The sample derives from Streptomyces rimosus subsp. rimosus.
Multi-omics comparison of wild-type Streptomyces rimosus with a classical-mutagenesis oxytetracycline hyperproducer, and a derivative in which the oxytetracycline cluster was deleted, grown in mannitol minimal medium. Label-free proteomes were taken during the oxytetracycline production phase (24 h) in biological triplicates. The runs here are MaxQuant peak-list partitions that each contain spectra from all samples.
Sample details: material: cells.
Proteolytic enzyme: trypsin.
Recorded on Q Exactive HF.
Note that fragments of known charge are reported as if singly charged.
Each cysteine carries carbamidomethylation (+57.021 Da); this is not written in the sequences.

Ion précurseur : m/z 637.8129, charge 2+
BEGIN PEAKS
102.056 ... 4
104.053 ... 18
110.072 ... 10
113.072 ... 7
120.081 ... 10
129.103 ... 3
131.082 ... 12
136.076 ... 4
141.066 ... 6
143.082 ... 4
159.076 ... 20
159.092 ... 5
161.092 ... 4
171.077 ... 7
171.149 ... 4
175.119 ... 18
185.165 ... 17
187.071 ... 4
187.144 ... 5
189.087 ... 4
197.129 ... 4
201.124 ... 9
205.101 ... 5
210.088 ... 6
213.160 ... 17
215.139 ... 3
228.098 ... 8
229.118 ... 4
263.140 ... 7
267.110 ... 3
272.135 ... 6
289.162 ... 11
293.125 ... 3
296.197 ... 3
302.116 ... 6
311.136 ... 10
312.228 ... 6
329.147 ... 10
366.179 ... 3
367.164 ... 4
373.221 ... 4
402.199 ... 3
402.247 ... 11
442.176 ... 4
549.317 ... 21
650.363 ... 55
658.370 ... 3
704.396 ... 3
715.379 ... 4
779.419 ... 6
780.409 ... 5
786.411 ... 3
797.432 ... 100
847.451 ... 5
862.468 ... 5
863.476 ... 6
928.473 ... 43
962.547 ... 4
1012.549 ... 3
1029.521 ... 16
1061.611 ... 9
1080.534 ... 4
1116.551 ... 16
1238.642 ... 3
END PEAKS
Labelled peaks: {"imm M": 104.053, "imm F": 120.081, "a2": 131.082, "b2-18": 141.066, "b2": 159.076, "int(TS-28)": 161.092, "int(TS-18)": 171.077, "y1": 175.119, "int(TS)": 189.087, "b3-18": 228.098, "y2-17": 272.135, "y2": 289.162, "b4-18": 329.147, "y3": 402.247, "y4": 549.317, "y5": 650.363, "y6-18": 779.419, "y6-17": 780.409, "y6": 797.432, "y7": 928.473, "y8": 1029.521, "y9": 1116.551}
Peptide matches:
- GTSTMFTFINR | 0.99
Elemental formula: C56H87N15O17S; Mass error: -1.0 ppm; Bonds covered: 9 of 10; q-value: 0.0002; From protein: Long-chain-fatty-acid--CoA ligase (lcfB1, A0ABY3YSN3); Location: 546-556; Species: Streptomyces rimosus